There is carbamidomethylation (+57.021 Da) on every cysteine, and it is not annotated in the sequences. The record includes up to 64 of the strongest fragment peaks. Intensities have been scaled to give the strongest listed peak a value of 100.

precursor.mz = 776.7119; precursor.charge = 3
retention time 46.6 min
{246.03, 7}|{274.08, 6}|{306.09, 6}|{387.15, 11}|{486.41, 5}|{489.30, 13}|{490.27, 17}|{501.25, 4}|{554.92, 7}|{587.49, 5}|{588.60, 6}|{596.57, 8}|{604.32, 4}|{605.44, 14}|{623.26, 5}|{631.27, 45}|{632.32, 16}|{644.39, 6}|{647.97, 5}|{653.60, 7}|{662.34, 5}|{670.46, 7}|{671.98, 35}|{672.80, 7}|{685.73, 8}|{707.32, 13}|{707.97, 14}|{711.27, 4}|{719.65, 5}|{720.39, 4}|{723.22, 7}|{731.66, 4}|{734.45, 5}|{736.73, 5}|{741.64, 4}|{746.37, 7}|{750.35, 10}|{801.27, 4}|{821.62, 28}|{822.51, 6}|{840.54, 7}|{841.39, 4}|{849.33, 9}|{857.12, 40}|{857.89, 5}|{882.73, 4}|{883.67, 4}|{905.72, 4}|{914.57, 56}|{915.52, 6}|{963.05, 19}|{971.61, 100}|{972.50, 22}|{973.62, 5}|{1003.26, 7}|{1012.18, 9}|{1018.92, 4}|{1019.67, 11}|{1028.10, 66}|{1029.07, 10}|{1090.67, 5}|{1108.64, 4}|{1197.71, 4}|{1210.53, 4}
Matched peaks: 306.09 (y2) | 631.27 (y5) | 746.37 (y6) | 1108.64 (y9) | 623.26 (y10++) | 671.98 (y11++) | 707.32 (y12++) | 821.62 (y14++) | 857.12 (y15++) | 914.57 (y16++) | 1028.10 (y18++) | 685.73 (y18+++) | 274.08 (b2) | 387.15 (b3) | 501.25 (b4) | 849.33 (b15++) | 1012.18 (b18++) | 246.03 (a2) | 971.61 (y8 or y17++) | 632.32 (y5 isotope)
Putative peptide: CLLNN(+0.98)ADLAPHHPKDPVEMR
Assignment confidence: 90%
Calculated mass: 2327.1151 Da; Precursor mass error: -0.5 ppm; Matched intensity: 60%; Neutral mass: 2327.114 Da; Order taken from the database: C1-L2, D7-L8, H12-K14, P16-E18, M19-R20

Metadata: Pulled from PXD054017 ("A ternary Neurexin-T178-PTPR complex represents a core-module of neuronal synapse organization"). The study's record names Mus musculus and Rattus norvegicus. Conditions of this sample: material: brain membrane fraction; treatment: affinity purification with anti-PTPRS; method: Orbitrap Elite, CID top10. Protease used: trypsin. The method of fragmentation was CID. Expect fragment mass errors of up to 0.5 m/z.